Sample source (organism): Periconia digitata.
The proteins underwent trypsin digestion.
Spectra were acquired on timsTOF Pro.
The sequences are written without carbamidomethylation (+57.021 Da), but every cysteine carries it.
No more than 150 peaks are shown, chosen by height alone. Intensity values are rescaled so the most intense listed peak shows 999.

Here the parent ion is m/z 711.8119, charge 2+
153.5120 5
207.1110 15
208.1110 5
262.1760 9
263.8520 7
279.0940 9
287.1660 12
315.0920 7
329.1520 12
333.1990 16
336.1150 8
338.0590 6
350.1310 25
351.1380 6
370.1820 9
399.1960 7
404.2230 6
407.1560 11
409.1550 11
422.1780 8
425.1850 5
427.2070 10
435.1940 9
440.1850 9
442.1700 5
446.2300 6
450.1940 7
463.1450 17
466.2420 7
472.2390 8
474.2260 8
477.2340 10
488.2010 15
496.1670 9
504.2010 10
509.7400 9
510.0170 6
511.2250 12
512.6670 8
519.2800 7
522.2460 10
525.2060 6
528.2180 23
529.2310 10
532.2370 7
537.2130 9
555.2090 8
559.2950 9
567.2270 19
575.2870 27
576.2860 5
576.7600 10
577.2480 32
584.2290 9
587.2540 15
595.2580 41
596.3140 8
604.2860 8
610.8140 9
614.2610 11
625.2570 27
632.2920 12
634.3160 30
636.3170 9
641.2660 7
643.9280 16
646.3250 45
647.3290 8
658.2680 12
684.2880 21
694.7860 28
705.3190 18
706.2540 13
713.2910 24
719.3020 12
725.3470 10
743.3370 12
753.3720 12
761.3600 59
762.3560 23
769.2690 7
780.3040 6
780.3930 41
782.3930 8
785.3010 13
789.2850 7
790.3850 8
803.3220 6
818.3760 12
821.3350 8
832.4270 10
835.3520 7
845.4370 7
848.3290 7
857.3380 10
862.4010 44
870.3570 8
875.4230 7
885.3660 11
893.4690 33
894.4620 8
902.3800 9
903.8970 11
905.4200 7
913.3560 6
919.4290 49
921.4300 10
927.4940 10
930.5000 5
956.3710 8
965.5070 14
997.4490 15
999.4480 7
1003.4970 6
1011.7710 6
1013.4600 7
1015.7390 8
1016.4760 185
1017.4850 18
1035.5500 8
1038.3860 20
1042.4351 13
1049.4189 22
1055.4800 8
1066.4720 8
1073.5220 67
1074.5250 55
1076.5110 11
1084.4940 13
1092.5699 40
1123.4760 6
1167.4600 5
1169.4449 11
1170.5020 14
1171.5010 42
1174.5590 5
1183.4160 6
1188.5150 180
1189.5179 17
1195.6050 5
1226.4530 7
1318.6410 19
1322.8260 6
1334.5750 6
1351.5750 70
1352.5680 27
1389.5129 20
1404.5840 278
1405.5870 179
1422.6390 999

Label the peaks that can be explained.
207.1110 is a2 | 336.1150 is YDG internal | 350.1310 is b3 | 351.1380 is b3 isotope | 404.2230 is y3 | 407.1560 is b4 | 504.2010 is b5 | 575.2870 is y5 | 576.2860 is y5 isotope | 646.3250 is y6 | 647.3290 is y6 isotope | 743.3370 is y7-H2O | 761.3600 is y7 | 848.3290 is b9 | 862.4010 is y8 | 902.3800 is y9-NH3 | 919.4290 is y9 | 999.4480 is y10-NH3 | 1016.4760 is y10 | 1017.4850 is y10 isotope | 1055.4800 is y11-H2O | 1073.5220 is y11 | 1074.5250 is y11 isotope | 1170.5020 is y12-H2O | 1171.5010 is y12-NH3 | 1188.5150 is y12 | 1189.5179 is y12 isotope | 1334.5750 is y13-NH3 | 1351.5750 is y13 | 1352.5680 is y13 isotope

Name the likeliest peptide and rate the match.
1. AYDGPGTDAGNAWK	99%

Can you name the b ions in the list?
b3, b4, b5 and b9.

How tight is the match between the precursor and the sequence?
The theoretical m/z is 711.8179, which gives an error of -8.4 ppm.

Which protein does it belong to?
Dienelactone hydrolase domain-containing protein (PDIGIT_LOCUS10013, A0A9W4XX11), residues 60 to 73.

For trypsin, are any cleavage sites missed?
Missed cleavages: none.